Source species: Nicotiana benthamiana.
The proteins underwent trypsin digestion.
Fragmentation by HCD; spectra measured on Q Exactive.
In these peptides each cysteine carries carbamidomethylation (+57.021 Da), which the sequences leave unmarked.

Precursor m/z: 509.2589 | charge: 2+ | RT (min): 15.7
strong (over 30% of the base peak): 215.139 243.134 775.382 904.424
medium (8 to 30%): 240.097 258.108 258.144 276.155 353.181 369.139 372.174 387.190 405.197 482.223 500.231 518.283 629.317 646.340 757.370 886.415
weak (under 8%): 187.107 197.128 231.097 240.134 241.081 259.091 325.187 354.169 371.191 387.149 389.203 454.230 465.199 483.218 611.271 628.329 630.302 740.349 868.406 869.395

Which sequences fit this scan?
{"LEEQLEEK": "high"}

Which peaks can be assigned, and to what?
215.139 a2+
775.382 y6+
904.424 y7+
243.134 b2+
518.283 y4+
757.370 y6-H2O+
276.155 y2+
387.190 y3-H2O+
405.197 y3+
886.415 y7-H2O+
646.340 y5+
629.317 y5-NH3+
258.144 y2-H2O+
369.139 internal EEQ-H2O
353.181 internal EQL-H2O
500.231 b4+
482.223 b4-H2O+
240.097 internal EQ-H2O
258.108 internal EQ
372.174 b3+
259.091 internal EE
371.191 internal EQL
628.329 y5-H2O+
241.081 internal EE-H2O
387.149 internal EEQ
354.169 b3-H2O+
231.097 internal EE-CO

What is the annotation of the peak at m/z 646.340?
Ion: y5+. m/z: 646.340. Corresponds to the last 5 residues (QLEEK), charge 1+.